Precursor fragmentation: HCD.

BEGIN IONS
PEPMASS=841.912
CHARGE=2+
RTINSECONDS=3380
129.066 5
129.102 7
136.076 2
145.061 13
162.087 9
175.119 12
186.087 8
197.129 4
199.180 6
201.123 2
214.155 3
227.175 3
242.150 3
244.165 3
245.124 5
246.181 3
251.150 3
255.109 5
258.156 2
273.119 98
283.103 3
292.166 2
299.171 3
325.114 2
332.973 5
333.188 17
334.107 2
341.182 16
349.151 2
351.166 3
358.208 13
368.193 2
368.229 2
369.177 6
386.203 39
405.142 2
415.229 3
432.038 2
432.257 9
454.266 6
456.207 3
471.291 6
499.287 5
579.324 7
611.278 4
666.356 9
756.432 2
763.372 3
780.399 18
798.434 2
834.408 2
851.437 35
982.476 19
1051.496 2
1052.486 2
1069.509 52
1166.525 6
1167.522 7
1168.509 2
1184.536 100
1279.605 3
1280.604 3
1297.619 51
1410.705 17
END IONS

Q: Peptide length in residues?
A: 16 residues in total.

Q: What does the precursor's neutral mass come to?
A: 1681.809 Da = 2 × (m/z − 1.00728).

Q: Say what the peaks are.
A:
175.119,y1 +R
333.188,y3 +GT
432.257,y4 +V
579.324,y5 +F
666.356,y6 +S
780.399,y7 +N
851.437,y8 +A
982.476,y9 +M
1069.509,y10 +S
1184.536,y11 +D
1297.619,y12 +I
1410.705,y13 +L
145.061,b2 +SG
273.119,b3 +Q
386.203,b4 +L
499.287,b5 +I
258.156,y2-H2O
415.229,y4-NH3
763.372,y7-NH3
834.408,y8-NH3
1051.496,y10-H2O
1052.486,y10-NH3
1166.525,y11-H2O
1279.605,y12-H2O
1280.604,y12-NH3
255.109,b3-H2O
368.193,b4-H2O
369.177,b4-NH3
245.124,a3
358.208,a4
471.291,a5
186.087,internal GQ
199.180,internal LI-CO
214.155,internal QL-CO
227.175,internal LI
242.150,internal QL
299.171,internal GQL
334.107,internal DSM
349.151,internal NSF
405.142,internal DSMA
1167.522,y11-H2O isotope

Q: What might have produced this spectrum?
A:
- SGQLIDSMANSFVGTR (prob. 99%)

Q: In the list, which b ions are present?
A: b2, b3, b4 and b5.

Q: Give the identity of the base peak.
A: The ion at m/z 1184.536 is y11, corresponding to the last 11 residues (DSMANSFVGTR), charge 1+.

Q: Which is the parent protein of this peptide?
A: Dual specificity mitogen-activated protein kinase kinase 1 (MAP2K1, Q02750), residues 212 to 227 (other genes whose proteins hold it: 1).